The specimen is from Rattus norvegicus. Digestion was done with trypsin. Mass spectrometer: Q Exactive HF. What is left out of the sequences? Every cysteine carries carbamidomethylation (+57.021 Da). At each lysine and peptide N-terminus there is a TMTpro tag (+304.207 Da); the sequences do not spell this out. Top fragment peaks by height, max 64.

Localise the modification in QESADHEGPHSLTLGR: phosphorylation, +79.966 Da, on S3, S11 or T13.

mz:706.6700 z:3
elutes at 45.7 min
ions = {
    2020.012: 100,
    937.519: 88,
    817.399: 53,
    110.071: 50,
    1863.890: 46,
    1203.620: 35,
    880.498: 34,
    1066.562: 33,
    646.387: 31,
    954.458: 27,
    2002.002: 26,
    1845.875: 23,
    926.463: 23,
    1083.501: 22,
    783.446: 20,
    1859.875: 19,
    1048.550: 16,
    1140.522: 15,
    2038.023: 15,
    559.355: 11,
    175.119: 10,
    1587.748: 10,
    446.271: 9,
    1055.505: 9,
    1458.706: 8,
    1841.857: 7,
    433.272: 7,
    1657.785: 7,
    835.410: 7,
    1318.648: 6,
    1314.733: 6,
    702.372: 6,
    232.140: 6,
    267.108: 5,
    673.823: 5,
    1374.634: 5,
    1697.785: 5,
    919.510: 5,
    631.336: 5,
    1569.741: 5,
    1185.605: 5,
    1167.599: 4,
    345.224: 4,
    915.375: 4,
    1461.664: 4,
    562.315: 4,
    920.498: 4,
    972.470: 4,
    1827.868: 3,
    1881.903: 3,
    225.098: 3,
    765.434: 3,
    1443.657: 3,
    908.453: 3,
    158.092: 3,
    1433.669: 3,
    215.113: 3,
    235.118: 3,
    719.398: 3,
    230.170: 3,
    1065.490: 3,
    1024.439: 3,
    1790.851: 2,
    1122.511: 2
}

With the modification on S3 there is a fit to y8 at 880.498, y9 at 937.519 and y11 at 1203.620; with it on S11 there is not. The ions y8 at 880.498, y9 at 937.519 and y11 at 1203.620 fit S3 and not T13. The site is S3: QES(ph)ADHEGPHSLTLGR.

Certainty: 99%
Annotated peaks: y1 +R = 175.119, y2 +G = 232.140, y3 +L = 345.224, y4 +T = 446.271, y5 +L = 559.355, y6 +S = 646.387, y7 +H = 783.446, y8 +P = 880.498, y9 +G = 937.519, y10 +E = 1066.562, y11 +H = 1203.620, y12 +D = 1318.648, b1 +Q = 433.272, b2 +E = 562.315, b5 +S(ph)AD = 915.375, y1-NH3 = 158.092, y2-NH3 = 215.113, y7-H2O = 765.434, y9-H2O = 919.510, y9-NH3 = 920.498, y10-H2O = 1048.550, y11-H2O = 1185.605, y14-H3PO4 = 1458.706, y15-H3PO4 = 1587.748, b3-H3PO4 = 631.336, b4-H3PO4 = 702.372, b5-H3PO4 = 817.399, b6-H3PO4 = 954.458, b7-H3PO4 = 1083.501, b8-H3PO4 = 1140.522, b10-H3PO4 = 1374.634, b11-H3PO4 = 1461.664, internal HS = 225.098, internal PH = 235.118, internal HE = 267.108, imm H = 110.071